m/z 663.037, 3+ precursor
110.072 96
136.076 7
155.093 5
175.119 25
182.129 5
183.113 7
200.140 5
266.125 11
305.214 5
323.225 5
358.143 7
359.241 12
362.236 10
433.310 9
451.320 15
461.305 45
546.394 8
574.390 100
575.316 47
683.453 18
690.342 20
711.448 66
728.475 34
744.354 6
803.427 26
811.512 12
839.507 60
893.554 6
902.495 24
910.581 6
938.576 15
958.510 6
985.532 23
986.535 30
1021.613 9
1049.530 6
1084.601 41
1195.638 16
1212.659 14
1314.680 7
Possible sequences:
* [TMTpro]-GVLHQVM[Oxidation]VLDSEALR: near certain
Molecular formula: C80[13C]7H148N22[15N]2O26S; Calculated monoisotopic mass: 1986.0893 Da; Matched intensity: 81%; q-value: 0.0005; Neutral mass: 1986.089 Da; Order not fixed by the main ion series: S11-E12, A13-L14
Fragment annotation:
b3	574.390
imm(H)	110.072
b4	711.448
b5	839.507
y5	575.316
b2	461.305
y10-CH4SO	1084.601
y7	803.427
y1	175.119
y8	902.495
y9-CH4SO	985.532
y6	690.342
a4	683.453
b6	938.576
y11-CH4SO	1212.659
y3	359.241
a5	811.512
internal-HQ	266.125
b1	362.236
a2	433.310
b7-CH4SO	1021.613
a3	546.394
y9	1049.530
a6	910.581
whole tag	305.214

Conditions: The sample originates from Homo sapiens. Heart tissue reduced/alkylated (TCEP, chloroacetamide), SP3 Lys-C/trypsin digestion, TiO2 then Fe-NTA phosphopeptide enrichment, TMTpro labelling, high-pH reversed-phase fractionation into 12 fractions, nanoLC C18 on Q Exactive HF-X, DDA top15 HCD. Digestion was done with trypsin. The data come from Q Exactive HF-X. Fragment m/z values are singly charged equivalents where a charge could be assigned, and as recorded otherwise.